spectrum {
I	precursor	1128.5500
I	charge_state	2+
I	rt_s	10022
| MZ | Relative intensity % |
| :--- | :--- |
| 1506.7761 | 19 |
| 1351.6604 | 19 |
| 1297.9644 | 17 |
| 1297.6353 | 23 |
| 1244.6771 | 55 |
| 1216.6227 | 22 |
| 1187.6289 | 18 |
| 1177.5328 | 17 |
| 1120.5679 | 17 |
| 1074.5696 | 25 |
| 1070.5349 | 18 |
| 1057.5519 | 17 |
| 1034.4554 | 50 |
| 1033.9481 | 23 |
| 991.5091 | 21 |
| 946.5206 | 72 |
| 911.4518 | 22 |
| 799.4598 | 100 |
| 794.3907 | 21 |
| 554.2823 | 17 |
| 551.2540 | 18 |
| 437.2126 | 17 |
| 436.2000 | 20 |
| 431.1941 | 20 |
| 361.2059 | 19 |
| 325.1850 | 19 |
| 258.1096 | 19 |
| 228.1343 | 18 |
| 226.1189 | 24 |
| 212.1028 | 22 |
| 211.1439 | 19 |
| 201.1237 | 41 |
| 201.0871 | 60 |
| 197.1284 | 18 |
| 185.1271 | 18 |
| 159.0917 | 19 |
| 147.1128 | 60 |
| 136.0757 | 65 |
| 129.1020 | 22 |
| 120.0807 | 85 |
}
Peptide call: EAFTDADNFGIQFPLDLDVK isolated at M+1, probability 70%; or EAFTDADN[Deamidated]FGIQFPLDLDVK, probability 20%
Source protein: Phospholipid scramblase 1 (PLSCR1, O15162)
Ions assigned, assuming the first: 120.0807 -> imm F | 129.1020 -> y(1)-H2O+ | 147.1128 -> y(1)+ | 201.0871 -> b(2)+ | 211.1439 -> internal-PL | 361.2059 -> y(3)+ | 431.1941 -> b(4)-H2O+ | 554.2823 -> internal-PLDLD | 799.4598 -> y(7)+ | 946.5206 -> y(8)+ | 1057.5519 -> y(9)-NH3+ | 1074.5696 -> y(9)+ | 1244.6771 -> y(11)+

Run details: The sample comes from Homo sapiens. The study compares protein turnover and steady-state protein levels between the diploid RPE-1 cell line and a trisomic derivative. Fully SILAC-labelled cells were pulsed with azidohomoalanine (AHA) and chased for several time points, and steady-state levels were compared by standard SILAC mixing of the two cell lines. SILAC (light, medium, heavy) labelled cells pulsed with AHA and chased; newly synthesised proteins enriched, some samples eluted at 125 mM and 500 mM steps; LC-MS/MS on Q Exactive. Sample details: material: cells. The digesting enzyme was trypsin. Fragment ions were generated by HCD.